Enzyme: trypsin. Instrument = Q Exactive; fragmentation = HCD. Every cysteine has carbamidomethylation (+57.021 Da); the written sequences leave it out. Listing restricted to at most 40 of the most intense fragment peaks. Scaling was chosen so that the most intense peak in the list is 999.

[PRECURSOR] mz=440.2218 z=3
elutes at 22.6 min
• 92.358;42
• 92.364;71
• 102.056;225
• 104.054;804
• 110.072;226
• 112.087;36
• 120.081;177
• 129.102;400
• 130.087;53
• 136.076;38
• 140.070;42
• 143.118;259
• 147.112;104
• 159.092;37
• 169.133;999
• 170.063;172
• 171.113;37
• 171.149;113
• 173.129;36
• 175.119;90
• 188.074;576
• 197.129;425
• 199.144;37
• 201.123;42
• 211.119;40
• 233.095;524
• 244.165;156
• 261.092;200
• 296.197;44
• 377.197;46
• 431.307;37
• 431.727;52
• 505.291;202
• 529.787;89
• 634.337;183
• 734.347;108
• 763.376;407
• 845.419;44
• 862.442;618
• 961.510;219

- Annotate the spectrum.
  imm(E) at 102.056, imm(M) at 104.054, imm(R-NH3) at 112.087, y1-H2O at 129.102, y1-NH3 at 130.087, y1 at 147.112, PV-CO internal at 169.133, VV-CO internal at 171.149, PV internal at 197.129, VV internal at 199.144, y2-NH3 at 201.123, a2 at 233.095, b2 at 261.092, PVV internal at 296.197, y7²⁺ at 431.727, y4 at 505.291, y9²⁺ at 529.787, y5 at 634.337, y6 at 763.376, y7-NH3 at 845.419, y7 at 862.442, y8 at 961.510

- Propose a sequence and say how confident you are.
  * MEPVVEEMRAK (confidence 0.99)

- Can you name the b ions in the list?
  b2.

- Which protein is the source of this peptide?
  Apolipoprotein A-I (APOA1, B5XBH3), residues 161 to 171.